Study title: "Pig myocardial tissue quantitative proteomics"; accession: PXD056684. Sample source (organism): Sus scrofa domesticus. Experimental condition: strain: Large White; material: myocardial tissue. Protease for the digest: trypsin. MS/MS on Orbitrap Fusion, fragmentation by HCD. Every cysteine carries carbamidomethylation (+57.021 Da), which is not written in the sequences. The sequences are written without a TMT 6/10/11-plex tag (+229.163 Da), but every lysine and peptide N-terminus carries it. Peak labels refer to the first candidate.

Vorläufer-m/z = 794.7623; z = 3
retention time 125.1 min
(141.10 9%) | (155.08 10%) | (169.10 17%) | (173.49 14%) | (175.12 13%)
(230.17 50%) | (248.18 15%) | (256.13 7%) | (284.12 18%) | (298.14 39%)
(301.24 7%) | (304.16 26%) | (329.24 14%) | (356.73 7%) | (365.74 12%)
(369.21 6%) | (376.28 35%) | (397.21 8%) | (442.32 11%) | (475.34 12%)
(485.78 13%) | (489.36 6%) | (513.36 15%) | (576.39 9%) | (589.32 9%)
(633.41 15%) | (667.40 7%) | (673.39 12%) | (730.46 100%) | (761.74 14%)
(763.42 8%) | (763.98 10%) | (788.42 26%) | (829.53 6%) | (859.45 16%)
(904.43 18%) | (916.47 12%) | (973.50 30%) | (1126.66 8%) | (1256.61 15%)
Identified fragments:
ion	m/z
y1+	376.28
y2+	475.34
y3+	576.39
y4+	633.41
y5+	730.46
y5++	365.74
y6+	829.53
y9+	1126.66
b1+	329.24
b2+	442.32
b3+	513.36
b4+	673.39
b5+	788.42
b6+	859.45
b7+	916.47
b8+	973.50
b11+	1256.61
y5-H2O++	356.73
a1+	301.24
int. PA-CO	141.10
int. GP	155.08
int. PA	169.10
int. PGT	256.13
int. PGE	284.12
int. EPA	298.14
int. PAEV	397.21
intact tag	230.17
Ranking:
* VLACN(+0.98)AGGPGEPAEVPGTVK 99%
Modified residues: deamidation on N5; Elemental formula: C98[13C]8H174N24[15N]2O33S; Theoretical neutral mass: 2381.2666 Da; Intensity explained: 77%; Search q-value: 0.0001; Precursor neutral mass: 2381.265 Da; Stretches of unproven order: P9-E11, P12-E14